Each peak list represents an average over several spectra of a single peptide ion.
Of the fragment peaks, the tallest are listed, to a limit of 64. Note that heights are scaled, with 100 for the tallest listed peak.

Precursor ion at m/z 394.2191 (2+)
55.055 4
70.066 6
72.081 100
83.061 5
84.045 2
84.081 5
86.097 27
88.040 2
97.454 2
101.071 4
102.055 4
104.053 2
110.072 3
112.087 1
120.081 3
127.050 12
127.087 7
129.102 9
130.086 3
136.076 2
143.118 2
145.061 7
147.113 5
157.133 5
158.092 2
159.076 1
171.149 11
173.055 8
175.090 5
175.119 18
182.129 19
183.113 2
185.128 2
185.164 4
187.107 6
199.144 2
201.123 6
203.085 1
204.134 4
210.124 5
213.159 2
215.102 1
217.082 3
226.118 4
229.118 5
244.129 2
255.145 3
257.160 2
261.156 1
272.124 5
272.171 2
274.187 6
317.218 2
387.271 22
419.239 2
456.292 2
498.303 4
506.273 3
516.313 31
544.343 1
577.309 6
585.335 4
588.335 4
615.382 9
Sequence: GDVELVR (almost certain)
Elemental formula: C33H58N10O12
Share of listed intensity explained: 62%
Protein: Constitutive ornithine decarboxylase (speC, P21169)
Residues: 630-636
Species: Escherichia coli
Annotation:
imm(V) 72.08
imm(E-H2O) 84.05
imm(L/I) 86.10
imm(D) 88.04
imm(E) 102.06
imm(R-NH3) 112.09
a2 145.06
y1-NH3 158.09
b2 173.06
y1 175.12
internal-LV-CO 185.16
internal-DV-CO 187.11
internal-VE-CO 201.12
internal-LV 213.16
internal-DV 215.10
internal-VE 229.12
a3 244.13
y2-NH3 257.16
b3 272.12
y2 274.19
y3 387.27
y4-H2O 498.30
y4 516.31
y5 615.38

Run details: Organism: Escherichia coli. For these spectra the fragmentation method was HCD.